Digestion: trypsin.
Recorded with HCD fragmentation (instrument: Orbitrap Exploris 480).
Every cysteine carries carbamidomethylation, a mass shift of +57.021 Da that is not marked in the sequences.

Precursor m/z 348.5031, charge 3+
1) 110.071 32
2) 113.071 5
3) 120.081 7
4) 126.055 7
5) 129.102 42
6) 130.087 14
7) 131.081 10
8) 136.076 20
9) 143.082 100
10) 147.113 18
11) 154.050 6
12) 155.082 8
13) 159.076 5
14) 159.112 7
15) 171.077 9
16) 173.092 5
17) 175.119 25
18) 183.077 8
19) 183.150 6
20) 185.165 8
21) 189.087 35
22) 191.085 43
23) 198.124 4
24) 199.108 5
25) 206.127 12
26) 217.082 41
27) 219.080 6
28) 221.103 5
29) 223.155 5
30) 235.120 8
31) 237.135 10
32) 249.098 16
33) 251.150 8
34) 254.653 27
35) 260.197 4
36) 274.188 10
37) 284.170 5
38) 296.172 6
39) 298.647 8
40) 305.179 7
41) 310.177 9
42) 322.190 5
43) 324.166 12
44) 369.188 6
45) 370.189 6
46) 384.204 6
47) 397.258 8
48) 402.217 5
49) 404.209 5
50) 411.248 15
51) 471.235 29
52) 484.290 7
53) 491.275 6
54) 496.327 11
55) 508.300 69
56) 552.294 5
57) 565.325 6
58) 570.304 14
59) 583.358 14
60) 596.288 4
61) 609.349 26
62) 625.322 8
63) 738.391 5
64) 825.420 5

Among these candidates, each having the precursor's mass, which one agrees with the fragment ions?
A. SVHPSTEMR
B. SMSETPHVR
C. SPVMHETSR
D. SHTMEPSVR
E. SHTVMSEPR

SMSETPHVR, labeled B. Matched fragment ions of the b and y series: 2 for A, 11 for B, 1 for C, 2 for D and 1 for E.

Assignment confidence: confident
Peak assignments: 175.119 y1, 274.188 y2, 411.248 y3, 206.127 y3^2, 508.300 y4, 254.653 y4^2, 609.349 y5, 305.179 y5^2, 738.391 y6, 825.420 y7, 219.080 b2, 491.275 y4-NH3, 296.172 y5-H2O^2, 404.209 y7-H2O^2, 191.085 a2, 110.071 Imm-H